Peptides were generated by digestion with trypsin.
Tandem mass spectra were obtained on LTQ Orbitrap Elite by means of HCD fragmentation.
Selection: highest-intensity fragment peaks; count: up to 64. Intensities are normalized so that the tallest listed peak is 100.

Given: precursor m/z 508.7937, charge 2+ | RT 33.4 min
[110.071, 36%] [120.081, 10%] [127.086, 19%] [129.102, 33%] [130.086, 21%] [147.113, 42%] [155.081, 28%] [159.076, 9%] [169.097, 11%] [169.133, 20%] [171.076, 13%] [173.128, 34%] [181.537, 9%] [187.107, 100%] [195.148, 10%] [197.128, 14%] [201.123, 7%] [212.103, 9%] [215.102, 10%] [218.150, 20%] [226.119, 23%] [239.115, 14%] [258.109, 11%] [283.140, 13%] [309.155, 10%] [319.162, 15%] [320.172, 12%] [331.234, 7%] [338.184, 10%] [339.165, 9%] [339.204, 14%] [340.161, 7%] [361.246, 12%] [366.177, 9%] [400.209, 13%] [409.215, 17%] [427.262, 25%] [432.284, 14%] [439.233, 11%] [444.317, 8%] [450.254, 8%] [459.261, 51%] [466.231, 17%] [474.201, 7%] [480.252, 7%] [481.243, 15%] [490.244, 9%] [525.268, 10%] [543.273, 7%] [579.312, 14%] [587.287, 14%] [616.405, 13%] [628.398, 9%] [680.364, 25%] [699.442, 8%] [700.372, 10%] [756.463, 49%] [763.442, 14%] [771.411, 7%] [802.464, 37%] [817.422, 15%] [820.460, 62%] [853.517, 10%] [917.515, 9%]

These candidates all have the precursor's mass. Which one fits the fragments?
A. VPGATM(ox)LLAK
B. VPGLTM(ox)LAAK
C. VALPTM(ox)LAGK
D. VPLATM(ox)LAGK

Option A. b and y ions matched in the spectrum: 9 for A, 7 for B, 3 for C and 5 for D.

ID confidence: 0.99
Interpreted peaks: [(129.102, "y1-H2O"), (130.086, "y1-NH3"), (147.113, "y1"), (169.133, "a2"), (197.128, "b2"), (201.123, "y2-NH3"), (218.150, "y2"), (226.119, "internal PGA"), (331.234, "y3"), (427.262, "y9-CH4SO++"), (444.317, "y4"), (450.254, "y9-H2O++"), (459.261, "y9++"), (474.201, "internal PGATM(ox)"), (587.287, "internal PGATM(ox)L"), (699.442, "y7-CH4SO"), (756.463, "y8-CH4SO"), (763.442, "y7"), (820.460, "y8"), (853.517, "y9-CH4SO"), (917.515, "y9")]
Likely also present: SLHTLFGDK (2+, m/z 509.27): y3 319.162, b3 338.184, b4 439.233, y4 466.231, y5 579.312, y6 680.364, y7 817.422